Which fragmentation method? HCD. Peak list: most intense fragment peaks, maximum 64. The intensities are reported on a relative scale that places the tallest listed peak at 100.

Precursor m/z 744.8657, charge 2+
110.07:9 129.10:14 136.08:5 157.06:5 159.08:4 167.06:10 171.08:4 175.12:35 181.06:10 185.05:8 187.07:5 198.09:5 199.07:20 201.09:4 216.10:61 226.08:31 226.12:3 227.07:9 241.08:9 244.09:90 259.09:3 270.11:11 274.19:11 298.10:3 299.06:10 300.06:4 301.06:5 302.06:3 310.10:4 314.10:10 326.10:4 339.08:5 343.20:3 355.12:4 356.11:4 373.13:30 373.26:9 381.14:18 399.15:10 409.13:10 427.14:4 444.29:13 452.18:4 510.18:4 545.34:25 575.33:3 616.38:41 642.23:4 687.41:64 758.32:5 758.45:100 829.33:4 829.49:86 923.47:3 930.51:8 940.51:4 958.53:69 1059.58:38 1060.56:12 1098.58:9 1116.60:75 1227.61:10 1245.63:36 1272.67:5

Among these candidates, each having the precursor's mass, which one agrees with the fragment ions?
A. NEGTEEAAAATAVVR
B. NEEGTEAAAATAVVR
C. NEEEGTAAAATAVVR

Candidate B, NEEGTEAAAATAVVR.

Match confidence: 0.99
Labelled peaks: 159.08 (internal-GT) | 175.12 (y1) | 187.07 (internal-EG) | 201.09 (internal-EA) | 216.10 (a2) | 226.08 (b2-H2O) | 227.07 (b2-NH3) | 241.08 (internal-EE-H2O) | 244.09 (b2) | 259.09 (internal-EE) | 274.19 (y2) | 343.20 (internal-ATAV) | 355.12 (b3-H2O) | 356.11 (b3-NH3) | 373.13 (b3) | 373.26 (y3) | 444.29 (y4) | 545.34 (y5) | 616.38 (y6) | 642.23 (b6-H2O) | 687.41 (y7) | 758.45 (y8) | 829.49 (y9) | 940.51 (y10-H2O) | 958.53 (y10) | 1059.58 (y11) | 1098.58 (y12-H2O) | 1116.60 (y12) | 1245.63 (y13)